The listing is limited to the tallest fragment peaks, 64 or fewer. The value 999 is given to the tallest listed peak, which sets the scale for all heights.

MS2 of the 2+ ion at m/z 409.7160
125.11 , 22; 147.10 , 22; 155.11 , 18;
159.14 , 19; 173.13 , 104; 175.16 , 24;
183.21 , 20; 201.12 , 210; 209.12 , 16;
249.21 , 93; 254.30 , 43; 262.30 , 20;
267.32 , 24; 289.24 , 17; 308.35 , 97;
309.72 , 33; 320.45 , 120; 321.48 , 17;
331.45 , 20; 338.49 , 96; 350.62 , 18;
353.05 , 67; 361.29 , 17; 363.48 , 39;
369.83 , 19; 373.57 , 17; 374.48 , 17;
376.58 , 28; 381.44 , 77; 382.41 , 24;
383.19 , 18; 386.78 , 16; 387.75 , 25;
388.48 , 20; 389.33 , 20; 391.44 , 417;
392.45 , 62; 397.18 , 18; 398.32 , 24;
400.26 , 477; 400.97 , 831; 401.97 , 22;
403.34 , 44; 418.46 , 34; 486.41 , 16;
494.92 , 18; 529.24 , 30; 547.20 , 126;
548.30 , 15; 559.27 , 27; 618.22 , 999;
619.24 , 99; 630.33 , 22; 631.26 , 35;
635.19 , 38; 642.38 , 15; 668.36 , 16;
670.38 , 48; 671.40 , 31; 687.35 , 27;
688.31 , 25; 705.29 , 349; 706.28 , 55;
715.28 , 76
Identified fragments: 618.22 y6 | 400.97 p-H2O++ | 705.29 y7 | 201.12 b2 | 547.20 y5 | 173.13 a2 | 619.24 y6 iso1 | 706.28 y7 iso1 | 309.72 y6++ | 529.24 y5-H2O | 687.35 y7-H2O | 147.10 y1 | 548.30 y5 iso1
Rank 1: LSAEEAAK [secure]
Mods: none | Elemental formula: C34H59N9O14 | Precursor error: -0.9 ppm | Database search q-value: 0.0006 | Protein match: 6-phosphogluconolactonase (BEMITA_LOCUS2889, A0A9P0F0B8) | Taxon: Bemisia tabaci | Measured neutral mass: 817.417 Da

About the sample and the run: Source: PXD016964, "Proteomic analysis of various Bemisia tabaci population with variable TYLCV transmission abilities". The sample material stems from Bemisia tabaci. Conditions of this sample: material: whole adult insects; medium: cotton seedlings. Proteins were cut into peptides with trypsin. For these measurements the instrument was LTQ Orbitrap Velos. Fragment m/z values are accurate only to about 0.5.